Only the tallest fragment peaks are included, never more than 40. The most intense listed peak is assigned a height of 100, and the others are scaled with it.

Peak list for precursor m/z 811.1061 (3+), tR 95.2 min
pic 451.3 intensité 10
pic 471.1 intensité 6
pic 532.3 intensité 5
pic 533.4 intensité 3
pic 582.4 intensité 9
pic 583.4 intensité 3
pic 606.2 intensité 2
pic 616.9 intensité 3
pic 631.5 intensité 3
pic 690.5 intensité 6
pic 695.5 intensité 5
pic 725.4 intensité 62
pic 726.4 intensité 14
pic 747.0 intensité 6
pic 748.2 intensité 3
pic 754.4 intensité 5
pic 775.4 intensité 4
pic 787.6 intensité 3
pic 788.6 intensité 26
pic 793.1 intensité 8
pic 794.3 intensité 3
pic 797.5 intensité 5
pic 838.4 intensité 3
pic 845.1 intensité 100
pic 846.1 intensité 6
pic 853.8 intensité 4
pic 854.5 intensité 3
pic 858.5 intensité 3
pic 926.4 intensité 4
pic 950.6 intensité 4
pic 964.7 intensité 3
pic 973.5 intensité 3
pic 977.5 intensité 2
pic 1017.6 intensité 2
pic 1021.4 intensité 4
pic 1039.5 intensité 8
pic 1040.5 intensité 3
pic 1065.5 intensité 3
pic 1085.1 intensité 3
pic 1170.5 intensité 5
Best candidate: [TMTpro]-DLTTELSWELTIPPEVQR
Chance of being right: 0.60
Neutral mass: 2430.296 Da
Peak annotations: 725.4 -> y6 | 838.4 -> y7 +I | 977.5 -> b6 | 690.5 -> b9(2+) +SWE | 747.0 -> b10(2+) +L | 797.5 -> b11(2+) +T | 582.4 -> y10-H2O(2+) | 788.6 -> b11-H2O(2+) | 845.1 -> b12-H2O(2+) | 726.4 -> y6 iso1

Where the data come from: Biological source: Homo sapiens. Conditions of this sample: material: retina (macular punch inferior to fovea); mixed in multiplex: post-mortem interval 12 h and 18 h, 7 donors; fraction: high pH fraction 25% acetonitrile. The enzyme used for digestion was trypsin. The instrument in this experiment was Orbitrap Eclipse; ions were fragmented by CID. Low-resolution MS/MS; allow 0.5 m/z on fragment masses.